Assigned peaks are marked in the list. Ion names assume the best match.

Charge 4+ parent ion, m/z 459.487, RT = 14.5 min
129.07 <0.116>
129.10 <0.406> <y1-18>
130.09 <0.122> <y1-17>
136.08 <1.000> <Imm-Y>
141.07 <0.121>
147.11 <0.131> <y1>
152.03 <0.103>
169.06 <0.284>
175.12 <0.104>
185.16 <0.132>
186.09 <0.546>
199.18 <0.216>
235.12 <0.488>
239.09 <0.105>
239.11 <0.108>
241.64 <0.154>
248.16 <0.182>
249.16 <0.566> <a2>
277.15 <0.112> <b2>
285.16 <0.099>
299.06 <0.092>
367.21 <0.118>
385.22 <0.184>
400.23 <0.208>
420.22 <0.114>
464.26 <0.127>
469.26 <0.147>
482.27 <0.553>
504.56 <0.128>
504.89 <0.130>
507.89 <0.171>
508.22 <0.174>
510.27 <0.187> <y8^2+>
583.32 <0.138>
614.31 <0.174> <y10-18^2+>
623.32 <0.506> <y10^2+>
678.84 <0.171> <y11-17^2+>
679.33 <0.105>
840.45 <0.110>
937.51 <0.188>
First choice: YLANQPEHELERAHK (0.90)
Mods: none; Formula: C80H123N25O25; Explained intensity: 38%; Cleavages seen: 4 of 14; Species: Caulobacter vibrioides; Neutral mass: 1833.919 Da

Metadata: organism=Caulobacter vibrioides NA1000. The sample: strain: NA1000; material: cells; genotype: wild type; time: exponential phase; medium: PYE; extract: SCX fraction, IMAC phosphopeptide enrichment. Digestion protease: trypsin. The instrument in this experiment was Q Exactive; ions were fragmented by HCD.